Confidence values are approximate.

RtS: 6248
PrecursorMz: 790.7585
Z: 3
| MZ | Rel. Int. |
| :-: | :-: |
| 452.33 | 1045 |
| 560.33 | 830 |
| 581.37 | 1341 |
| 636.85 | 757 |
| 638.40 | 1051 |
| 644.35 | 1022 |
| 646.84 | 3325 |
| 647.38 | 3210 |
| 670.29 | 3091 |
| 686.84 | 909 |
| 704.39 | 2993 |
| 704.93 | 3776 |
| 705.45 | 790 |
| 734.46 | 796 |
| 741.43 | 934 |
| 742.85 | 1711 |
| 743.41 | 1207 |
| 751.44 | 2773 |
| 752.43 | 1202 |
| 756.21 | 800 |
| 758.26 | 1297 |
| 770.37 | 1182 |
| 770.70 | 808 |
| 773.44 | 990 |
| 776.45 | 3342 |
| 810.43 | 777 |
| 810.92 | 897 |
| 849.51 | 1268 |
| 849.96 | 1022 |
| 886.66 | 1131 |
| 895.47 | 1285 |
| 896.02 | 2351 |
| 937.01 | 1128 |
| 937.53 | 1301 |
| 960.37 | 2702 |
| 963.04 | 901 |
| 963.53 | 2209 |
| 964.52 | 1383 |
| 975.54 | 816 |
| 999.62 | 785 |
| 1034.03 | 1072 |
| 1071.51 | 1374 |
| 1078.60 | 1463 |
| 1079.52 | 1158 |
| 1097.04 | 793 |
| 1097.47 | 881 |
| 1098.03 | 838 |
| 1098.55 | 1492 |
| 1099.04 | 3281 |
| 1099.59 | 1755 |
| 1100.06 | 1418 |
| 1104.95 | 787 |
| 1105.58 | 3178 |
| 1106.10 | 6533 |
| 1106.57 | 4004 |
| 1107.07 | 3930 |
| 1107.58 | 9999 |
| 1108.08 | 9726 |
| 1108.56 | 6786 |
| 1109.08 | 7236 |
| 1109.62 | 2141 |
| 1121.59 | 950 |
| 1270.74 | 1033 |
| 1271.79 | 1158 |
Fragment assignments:
560.33  y_5
999.62  y_9
1270.74  y_12 +ATV
704.39  y_13^2 +D(na)
810.92  y_15^2 +PD
895.47  y_17^2 +GI
960.37  y_18^2 +E
452.33  b_1 +(tmtpro)-F
581.37  b_2 +E
638.40  b_3 +G
751.44  b_4 +I
963.53  b_6 +PD
636.85  b_9^2 +D(na)AT
742.85  b_11^2 +VL
849.51  b_13^2 +VN
1099.04  b_18^2
770.37  y_7-NH3
886.66  y_8 or y_17-H2O^2
752.43  b_4 iso1
964.52  b_6 iso1
Peptide call: (tmtpro)-FEGIPDDATVLVNILGTNR and a sodium ion in place of a proton (+21.982 Da), position not fixed by the fragments
Est. probability: 0.40
Neutral mass: 2369.254 Da

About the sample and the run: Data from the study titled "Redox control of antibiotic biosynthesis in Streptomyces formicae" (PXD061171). In terms of species, the sample is from Streptomyces formicae. Conditions of this sample: material: whole-cell biomass; medium: SFM agar; time: 5 days growth. Digested with trypsin. Acquisition details: instrument Orbitrap Eclipse, fragmentation CID. Expect fragment mass errors of up to 0.5 m/z.